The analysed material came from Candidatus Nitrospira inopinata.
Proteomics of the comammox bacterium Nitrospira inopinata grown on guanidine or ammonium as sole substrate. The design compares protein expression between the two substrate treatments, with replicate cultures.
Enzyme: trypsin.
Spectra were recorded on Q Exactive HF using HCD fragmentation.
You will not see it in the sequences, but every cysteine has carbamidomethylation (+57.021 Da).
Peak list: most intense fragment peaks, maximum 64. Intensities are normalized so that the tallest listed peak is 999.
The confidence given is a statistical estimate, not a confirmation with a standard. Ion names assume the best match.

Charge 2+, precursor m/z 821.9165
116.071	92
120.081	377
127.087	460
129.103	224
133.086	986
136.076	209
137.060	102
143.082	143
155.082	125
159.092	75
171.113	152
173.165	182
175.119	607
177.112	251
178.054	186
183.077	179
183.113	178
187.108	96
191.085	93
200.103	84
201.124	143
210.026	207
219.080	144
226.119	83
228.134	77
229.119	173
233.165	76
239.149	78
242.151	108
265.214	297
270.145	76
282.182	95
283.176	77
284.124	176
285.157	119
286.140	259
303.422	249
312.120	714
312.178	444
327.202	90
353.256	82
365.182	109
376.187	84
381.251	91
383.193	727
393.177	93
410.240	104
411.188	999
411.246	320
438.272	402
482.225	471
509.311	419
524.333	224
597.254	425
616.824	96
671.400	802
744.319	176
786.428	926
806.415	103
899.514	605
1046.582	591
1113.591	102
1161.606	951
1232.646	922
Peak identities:
- 175.119: y1
- 312.178: y2
- 411.246: y3
- 524.333: y4
- 671.400: y5
- 786.428: y6
- 899.514: y7
- 1046.582: y8
- 1161.606: y9
- 1232.646: y10
- 616.824: y10++
- 183.077: b2
- 312.120: b3
- 411.188: b4
- 482.225: b5
- 597.254: b6
- 744.319: b7
- 393.177: b4-H2O
- 155.082: a2
- 284.124: a3
- 383.193: a4
- 171.113: internal VA
- 201.124: internal EV-CO
- 229.119: internal EV
- 286.140: internal VAD
- 376.187: internal DFI
- 120.081: immonium F
Matches:
  (pyro)-QAEVADFIDFLVHR (almost certain, 99%)
Intensity explained: 64%
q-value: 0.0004
Protein: DUF2281 domain-containing protein (NITINOP_1960, A0A0S4KWZ0)
Protein positions: 21-34
Observed mass: 1641.818 Da
Order not fixed by the main ion series: Q1-A2